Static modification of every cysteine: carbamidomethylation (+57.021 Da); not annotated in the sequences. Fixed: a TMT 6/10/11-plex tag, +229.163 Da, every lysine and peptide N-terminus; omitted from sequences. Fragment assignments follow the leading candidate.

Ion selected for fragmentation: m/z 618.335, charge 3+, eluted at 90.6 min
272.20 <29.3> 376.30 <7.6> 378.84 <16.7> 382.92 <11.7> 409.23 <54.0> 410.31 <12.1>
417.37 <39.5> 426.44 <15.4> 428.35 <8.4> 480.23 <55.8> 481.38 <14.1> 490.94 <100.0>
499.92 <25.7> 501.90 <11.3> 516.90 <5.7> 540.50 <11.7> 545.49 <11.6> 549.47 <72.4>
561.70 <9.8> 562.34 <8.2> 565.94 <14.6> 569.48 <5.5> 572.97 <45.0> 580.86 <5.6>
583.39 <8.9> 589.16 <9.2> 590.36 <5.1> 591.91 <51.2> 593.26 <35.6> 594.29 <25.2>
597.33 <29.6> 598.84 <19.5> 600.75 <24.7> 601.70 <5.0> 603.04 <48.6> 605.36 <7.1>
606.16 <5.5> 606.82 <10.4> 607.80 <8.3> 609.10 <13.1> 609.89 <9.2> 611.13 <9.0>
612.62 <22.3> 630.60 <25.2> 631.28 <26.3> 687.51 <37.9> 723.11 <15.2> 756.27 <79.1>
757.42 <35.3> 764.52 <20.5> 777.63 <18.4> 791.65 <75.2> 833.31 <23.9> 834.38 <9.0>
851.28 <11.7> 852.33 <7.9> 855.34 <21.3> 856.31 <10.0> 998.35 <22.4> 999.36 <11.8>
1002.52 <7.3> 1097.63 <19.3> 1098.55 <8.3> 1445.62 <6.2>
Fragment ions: y2 (272.20) | y3 (409.23) | y4 (480.23) | y5 (593.26) | y6 (756.27) | y6++ (378.84) | y7 (855.34) | y7++ (428.35) | y8 (1002.52) | y8++ (501.90) | y9++ (545.49) | b5 (764.52) | b6 (851.28) | b7 (998.35) | b7++ (499.92) | b8 (1097.63) | b8++ (549.47) | b9++ (631.28) | b10++ (687.51) | b11++ (723.11) | b12++ (791.65) | b6-H2O (833.31) | b7-H2O++ (490.94) | b8-H2O++ (540.50) | precursor-H2O+++ (612.62) | y3 isotope (410.31) | y4 isotope (481.38) | y6 isotope (757.42) | b6 isotope (852.33) | y7 isotope (856.31) | b7 isotope (999.36) | b8 isotope (1098.55)
Peptide call: ASTQFSFVYLAHPR, 0.99
Theoretical neutral mass: 1851.9835 Da | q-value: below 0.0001 | Precursor neutral mass: 1851.983 Da

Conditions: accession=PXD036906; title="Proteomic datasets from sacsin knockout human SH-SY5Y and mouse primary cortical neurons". The analysed material came from Mus musculus. Enzymatic digestion was performed using trypsin. The experiment used CID for fragmentation. Fragment tolerance: 0.5 m/z.